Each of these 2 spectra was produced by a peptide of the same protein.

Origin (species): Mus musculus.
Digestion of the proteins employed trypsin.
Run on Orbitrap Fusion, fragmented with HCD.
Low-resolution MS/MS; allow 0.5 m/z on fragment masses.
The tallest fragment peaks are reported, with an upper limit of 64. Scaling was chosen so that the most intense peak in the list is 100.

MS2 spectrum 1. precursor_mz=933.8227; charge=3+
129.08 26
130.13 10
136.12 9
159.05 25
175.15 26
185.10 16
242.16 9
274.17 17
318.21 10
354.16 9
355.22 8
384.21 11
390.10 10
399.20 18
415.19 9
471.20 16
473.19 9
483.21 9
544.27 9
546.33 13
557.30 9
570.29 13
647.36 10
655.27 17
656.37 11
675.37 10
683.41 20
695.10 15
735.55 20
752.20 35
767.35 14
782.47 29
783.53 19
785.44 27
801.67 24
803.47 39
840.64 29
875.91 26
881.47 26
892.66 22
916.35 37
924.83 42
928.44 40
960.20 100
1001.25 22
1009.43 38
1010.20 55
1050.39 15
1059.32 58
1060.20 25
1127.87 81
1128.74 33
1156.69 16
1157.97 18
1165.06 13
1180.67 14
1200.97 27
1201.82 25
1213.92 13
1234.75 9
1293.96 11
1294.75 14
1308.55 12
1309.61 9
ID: VIWFHVVPAANKEQYEQLSQREK
Estimated probability: 99%
Identified fragments: 647.36 -> y5+, 1180.67 -> y9+, 1308.55 -> y10+, 840.64 -> y13++, 875.91 -> y14++, 960.20 -> y16++, 1009.43 -> y17++, 1059.32 -> y18++, 1127.87 -> y19++, 752.20 -> y19+++, 1200.97 -> y20++, 399.20 -> b3+, 546.33 -> b4+, 683.41 -> b5+, 782.47 -> b6+, 881.47 -> b7+, 1234.75 -> b11+, 129.08 -> y1-H2O+, 415.19 -> y3-NH3+, 185.10 -> a2+, 136.12 -> immonium Y, 159.05 -> immonium W, 1309.61 -> y10+ isotope

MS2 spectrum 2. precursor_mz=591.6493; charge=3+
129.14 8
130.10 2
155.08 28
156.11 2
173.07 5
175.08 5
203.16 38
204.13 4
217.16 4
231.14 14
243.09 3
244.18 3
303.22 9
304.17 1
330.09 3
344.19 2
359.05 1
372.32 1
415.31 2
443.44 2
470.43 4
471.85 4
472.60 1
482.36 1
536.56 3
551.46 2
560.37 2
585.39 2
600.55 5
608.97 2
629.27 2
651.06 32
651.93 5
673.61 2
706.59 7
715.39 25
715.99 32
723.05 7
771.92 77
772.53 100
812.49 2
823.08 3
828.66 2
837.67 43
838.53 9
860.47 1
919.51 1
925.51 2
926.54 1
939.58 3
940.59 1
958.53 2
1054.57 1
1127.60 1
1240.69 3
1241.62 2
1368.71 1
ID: VMLETQELLRQEQR
Estimated probability: 99%
Identified fragments: 175.08 -> y1+, 303.22 -> y2+, 560.37 -> y4+, 471.85 -> y7++, 536.56 -> y8++, 600.55 -> y9++, 651.06 -> y10++, 715.39 -> y11++, 771.92 -> y12++, 837.67 -> y13++, 231.14 -> b2+, 344.19 -> b3+, 706.59 -> y11-H2O++, 203.16 -> a2+

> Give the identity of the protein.
Partitioning defective 3 homolog (Pard3, Q99NH2).

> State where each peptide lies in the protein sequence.
VIWFHVVPAANKEQYEQLSQREK (352-374), VMLETQELLRQEQR (1273-1286).

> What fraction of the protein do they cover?
3% (37 of 1333 residues).